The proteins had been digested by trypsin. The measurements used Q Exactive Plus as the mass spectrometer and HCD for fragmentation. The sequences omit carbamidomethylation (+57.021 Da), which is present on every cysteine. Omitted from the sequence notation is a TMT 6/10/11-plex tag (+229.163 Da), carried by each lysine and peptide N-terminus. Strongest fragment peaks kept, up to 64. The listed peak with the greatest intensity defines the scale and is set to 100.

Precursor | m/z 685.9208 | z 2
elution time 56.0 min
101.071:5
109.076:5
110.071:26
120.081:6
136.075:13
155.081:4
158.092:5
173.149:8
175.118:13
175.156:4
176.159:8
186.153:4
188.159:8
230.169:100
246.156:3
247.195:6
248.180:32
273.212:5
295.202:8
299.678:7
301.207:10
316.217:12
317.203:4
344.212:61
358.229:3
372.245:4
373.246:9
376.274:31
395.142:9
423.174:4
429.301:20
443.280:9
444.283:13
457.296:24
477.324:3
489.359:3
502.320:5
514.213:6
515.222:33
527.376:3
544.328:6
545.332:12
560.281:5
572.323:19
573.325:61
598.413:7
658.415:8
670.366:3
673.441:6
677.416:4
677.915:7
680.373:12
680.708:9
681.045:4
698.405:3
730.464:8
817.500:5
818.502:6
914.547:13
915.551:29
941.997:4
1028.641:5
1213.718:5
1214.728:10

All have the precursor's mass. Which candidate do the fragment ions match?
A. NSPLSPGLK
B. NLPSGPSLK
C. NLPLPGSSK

Choice B (NLPSGPSLK).

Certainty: almost certain, 99%
Peaks accounted for: 230.169 is tag ion, 316.217 is a(1), 344.212 is b(1), 376.274 is y(1), 429.301 is a(2), 457.296 is b(2), 489.359 is y(2), 673.441 is y(4), 698.405 is b(5), 730.464 is y(5), 817.500 is y(6), 914.547 is y(7)